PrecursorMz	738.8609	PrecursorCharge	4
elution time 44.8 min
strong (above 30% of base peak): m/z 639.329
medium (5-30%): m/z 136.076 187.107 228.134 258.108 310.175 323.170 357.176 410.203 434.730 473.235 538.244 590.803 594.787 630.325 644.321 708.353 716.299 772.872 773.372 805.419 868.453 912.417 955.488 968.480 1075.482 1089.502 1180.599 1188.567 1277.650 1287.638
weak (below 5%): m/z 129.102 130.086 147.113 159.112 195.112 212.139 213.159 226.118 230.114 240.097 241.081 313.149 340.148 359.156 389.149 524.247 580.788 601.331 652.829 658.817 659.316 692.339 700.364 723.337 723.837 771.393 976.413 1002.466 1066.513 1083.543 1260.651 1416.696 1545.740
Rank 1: VSGDYGHPVYIVQEMPPQSPANIYYK
Est. probability: 0.99
Chemical formula: C136H198N32O40S
Theoretical neutral mass: 2951.4164 Da
Mass error: -0.6 ppm
Matched intensity: 86%
Cleavages seen: 18 of 25
Observed mass: 2951.414 Da
Marked peaks: y1-H2O+ at 129.10; y1-NH3+ at 130.09; immonium Y at 136.08; y1+ at 147.11; a2+ at 159.11; b2+ at 187.11; PP internal at 195.11; IV internal at 213.16; b3-H2O+ at 226.12; VQ internal at 228.13; QE-CO internal at 230.11; QE-H2O internal at 240.10; QE internal at 258.11; y2+ at 310.18; PQS internal at 313.15; PPQ internal at 323.17; VQE internal at 357.18; b4+ at 359.16; QEM internal at 389.15; PPQS internal at 410.20; y7++ at 434.73; y3+ at 473.24; b10++ at 538.24; y10++ at 590.80; b11++ at 594.79; y11-H2O++ at 630.33; y11++ at 639.33; b12++ at 644.32; y24++++ at 692.34; y5+ at 700.36; b13++ at 708.35; b7+ at 716.30; b14++ at 772.87; b14++ isotope at 773.37; y7+ at 868.45; b9+ at 912.42; y8+ at 955.49; y9-NH3+ at 1066.51; b10+ at 1075.48; y9+ at 1083.54; y10+ at 1180.60; b11+ at 1188.57; y11+ at 1277.65; b12+ at 1287.64

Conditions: Organism(s): Homo sapiens. Protease: trypsin. The data were collected using HCD fragmentation.